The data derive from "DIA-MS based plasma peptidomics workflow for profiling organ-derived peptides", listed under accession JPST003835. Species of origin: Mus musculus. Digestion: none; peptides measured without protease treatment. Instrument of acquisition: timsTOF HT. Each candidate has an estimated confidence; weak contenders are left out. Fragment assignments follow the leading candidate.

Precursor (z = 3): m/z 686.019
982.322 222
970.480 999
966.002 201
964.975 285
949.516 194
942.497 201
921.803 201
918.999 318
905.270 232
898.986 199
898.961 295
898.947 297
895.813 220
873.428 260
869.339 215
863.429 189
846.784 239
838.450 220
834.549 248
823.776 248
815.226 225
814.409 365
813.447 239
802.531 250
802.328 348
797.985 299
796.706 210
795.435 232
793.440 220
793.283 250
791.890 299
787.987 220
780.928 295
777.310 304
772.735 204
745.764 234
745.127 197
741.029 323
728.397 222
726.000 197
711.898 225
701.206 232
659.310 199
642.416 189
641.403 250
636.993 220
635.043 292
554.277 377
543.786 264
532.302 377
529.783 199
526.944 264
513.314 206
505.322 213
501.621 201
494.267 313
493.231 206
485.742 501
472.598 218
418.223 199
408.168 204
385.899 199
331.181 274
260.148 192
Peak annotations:
| m/z | ion |
|---|---|
| 873.428 | y7 |
| 970.480 | y8 +P |
| 485.742 | y8²⁺ |
| 554.277 | y9²⁺ +H |
| 863.429 | y15²⁺ |
| 898.947 | y16²⁺ +A |
| 260.148 | b2 +KM |
| 331.181 | b3 +A |
| 949.516 | b9 |
| 543.786 | b10²⁺ +H |
Peptide: KMAVGFMLAHPYGFTRVM
Confidence: 90%
PTMs: none | Chemical formula: C95H146N24O21S3 | Intensity explained: 21% | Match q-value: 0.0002 | Precursor neutral mass: 2055.035 Da | Order not shown by the fragments: K1-M2, V4-A9, Y12-M18